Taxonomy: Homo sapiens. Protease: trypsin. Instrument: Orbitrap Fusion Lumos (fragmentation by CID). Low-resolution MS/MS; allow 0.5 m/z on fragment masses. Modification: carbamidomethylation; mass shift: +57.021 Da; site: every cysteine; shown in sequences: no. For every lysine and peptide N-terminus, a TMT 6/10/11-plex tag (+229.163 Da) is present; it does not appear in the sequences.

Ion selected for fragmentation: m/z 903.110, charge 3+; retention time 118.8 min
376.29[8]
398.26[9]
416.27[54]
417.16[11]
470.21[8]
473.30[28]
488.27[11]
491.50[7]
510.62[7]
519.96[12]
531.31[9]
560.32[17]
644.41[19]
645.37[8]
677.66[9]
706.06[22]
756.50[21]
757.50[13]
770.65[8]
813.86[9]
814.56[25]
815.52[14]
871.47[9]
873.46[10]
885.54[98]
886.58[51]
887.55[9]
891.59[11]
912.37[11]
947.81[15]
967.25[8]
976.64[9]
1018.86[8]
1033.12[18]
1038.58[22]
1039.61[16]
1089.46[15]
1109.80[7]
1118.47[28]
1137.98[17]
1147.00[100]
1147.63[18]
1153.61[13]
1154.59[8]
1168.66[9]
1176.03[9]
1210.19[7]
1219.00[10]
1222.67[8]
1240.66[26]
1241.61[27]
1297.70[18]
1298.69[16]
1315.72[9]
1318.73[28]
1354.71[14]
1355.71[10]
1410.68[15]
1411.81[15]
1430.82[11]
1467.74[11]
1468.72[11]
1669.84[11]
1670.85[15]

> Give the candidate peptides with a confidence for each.
  QDSPVEPWEGISDHSGIIDGSPR, very high, 99%

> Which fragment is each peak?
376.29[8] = unassigned
398.26[9] = y4-H2O
416.27[54] = y4
417.16[11] = y4 13C
470.21[8] = unassigned
473.30[28] = b2
488.27[11] = unassigned
491.50[7] = unassigned
510.62[7] = unassigned
519.96[12] = y10++
531.31[9] = y5
560.32[17] = b3
644.41[19] = y6
645.37[8] = y6 13C
677.66[9] = y13++
706.06[22] = y14++
756.50[21] = b5
757.50[13] = y7
770.65[8] = y15++
813.86[9] = unassigned
814.56[25] = y8
815.52[14] = y8 13C
871.47[9] = unassigned
873.46[10] = unassigned
885.54[98] = b6
886.58[51] = b6 13C
887.55[9] = unassigned
891.59[11] = unassigned
912.37[11] = y17++
947.81[15] = b15++
967.25[8] = unassigned
976.64[9] = y18++
1018.86[8] = unassigned
1033.12[18] = unassigned
1038.58[22] = y10
1039.61[16] = y10 13C
1089.46[15] = unassigned
1109.80[7] = y21-NH3++
1118.47[28] = y21++
1137.98[17] = unassigned
1147.00[100] = b19++
1147.63[18] = unassigned
1153.61[13] = y11
1154.59[8] = y11 13C
1168.66[9] = b8
1176.03[9] = y22++
1210.19[7] = unassigned
1219.00[10] = unassigned
1222.67[8] = y12-H2O
1240.66[26] = y12
1241.61[27] = unassigned
1297.70[18] = b9
1298.69[16] = b9 13C
1315.72[9] = unassigned
1318.73[28] = unassigned
1354.71[14] = b10
1355.71[10] = b10 13C
1410.68[15] = y14
1411.81[15] = y14 13C
1430.82[11] = unassigned
1467.74[11] = b11
1468.72[11] = b11 13C
1669.84[11] = b13
1670.85[15] = unassigned

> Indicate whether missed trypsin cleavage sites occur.
No missed cleavages.